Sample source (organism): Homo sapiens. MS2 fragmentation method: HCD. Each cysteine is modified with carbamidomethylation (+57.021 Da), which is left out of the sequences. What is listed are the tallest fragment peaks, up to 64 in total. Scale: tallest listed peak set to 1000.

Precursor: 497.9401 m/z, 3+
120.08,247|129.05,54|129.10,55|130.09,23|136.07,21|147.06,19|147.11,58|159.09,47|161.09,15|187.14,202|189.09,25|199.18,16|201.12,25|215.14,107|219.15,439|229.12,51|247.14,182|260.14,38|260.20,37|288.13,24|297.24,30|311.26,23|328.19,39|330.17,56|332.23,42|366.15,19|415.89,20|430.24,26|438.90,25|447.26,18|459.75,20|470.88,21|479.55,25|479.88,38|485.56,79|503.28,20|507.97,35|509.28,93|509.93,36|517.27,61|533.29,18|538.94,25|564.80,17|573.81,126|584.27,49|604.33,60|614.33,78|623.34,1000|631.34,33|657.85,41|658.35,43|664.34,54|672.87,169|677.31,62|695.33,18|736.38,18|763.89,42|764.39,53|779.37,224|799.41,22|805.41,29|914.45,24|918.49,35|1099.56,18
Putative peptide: FVVEVIKN(deam)DDGKK
Assignment confidence: 0.99
Elemental formula: C67H110N16O22
Calculated monoisotopic mass: 1490.7981 Da
Mass error: +0.3 ppm
Share of listed intensity explained: 62%
Bonds covered: 10 of 12
From protein: Complement component 1 Q subcomponent-binding protein, mitochondrial (C1QBP, Q07021)
Protein's organism: Homo sapiens
Residues the ladder does not order: N8-D9, G11-K12
Fragment annotation:
y11^2+ 623.34
a2 219.15
Imm-F 120.08
b2 247.14
y12^2+ 672.87
y10^2+ 573.81
y9^2+ 509.28
y11-H2O^2+ 614.33
y6 677.31
y1 147.11
y1-H2O 129.10
b12-H2O^2+ 664.34
int VE 229.12
y3 332.23
int VVE 328.19
y8 918.49
y7 805.41
int VE-CO 201.12
y1-NH3 130.09
y8^2+ 459.75
y11^3+ 415.89
y4 447.26
y10-H2O^2+ 564.80